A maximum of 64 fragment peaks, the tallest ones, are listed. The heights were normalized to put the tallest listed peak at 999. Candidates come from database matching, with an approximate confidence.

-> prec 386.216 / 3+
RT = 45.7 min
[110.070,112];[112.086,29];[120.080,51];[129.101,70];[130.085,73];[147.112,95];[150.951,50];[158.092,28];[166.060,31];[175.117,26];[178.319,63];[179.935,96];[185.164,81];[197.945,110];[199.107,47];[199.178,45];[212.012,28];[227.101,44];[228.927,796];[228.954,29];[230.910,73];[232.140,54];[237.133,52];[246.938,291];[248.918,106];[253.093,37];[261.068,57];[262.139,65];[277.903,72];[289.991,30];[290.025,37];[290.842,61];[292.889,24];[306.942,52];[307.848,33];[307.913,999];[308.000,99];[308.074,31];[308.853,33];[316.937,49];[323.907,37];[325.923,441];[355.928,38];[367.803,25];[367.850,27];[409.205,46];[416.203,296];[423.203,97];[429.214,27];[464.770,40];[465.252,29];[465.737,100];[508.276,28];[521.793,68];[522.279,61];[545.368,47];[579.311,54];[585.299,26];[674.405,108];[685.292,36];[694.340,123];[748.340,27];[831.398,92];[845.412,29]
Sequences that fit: {"ILVHDAVFDK": 0.99}
Mods: none
Chemical formula: C54H85N13O15
Calculated mass: 1155.6288 Da
Share of listed intensity explained: 22%
Cleavages seen: 9 of 9
Order not fixed by the main ion series: none
Peak annotations: 147.112 y1, 262.139 y2, 409.205 y3, 508.276 y4, 579.311 y5, 694.340 y6, 831.398 y7, 416.203 y7++, 465.737 y8++, 522.279 y9++, 129.101 y1-H2O, 130.085 y1-NH3, 199.178 a2, 110.070 immonium H, 120.080 immonium F

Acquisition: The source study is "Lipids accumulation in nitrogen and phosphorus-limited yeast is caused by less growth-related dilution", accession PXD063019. Species listed for the study: Yarrowia lipolytica and Rhodotorula toruloides. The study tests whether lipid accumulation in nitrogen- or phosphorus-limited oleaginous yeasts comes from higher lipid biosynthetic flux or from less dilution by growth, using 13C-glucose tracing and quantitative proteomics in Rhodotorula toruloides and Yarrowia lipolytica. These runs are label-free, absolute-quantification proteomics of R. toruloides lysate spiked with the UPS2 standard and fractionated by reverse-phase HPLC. Proteins were proteolysed with trypsin. Tandem mass spectra were obtained by HCD.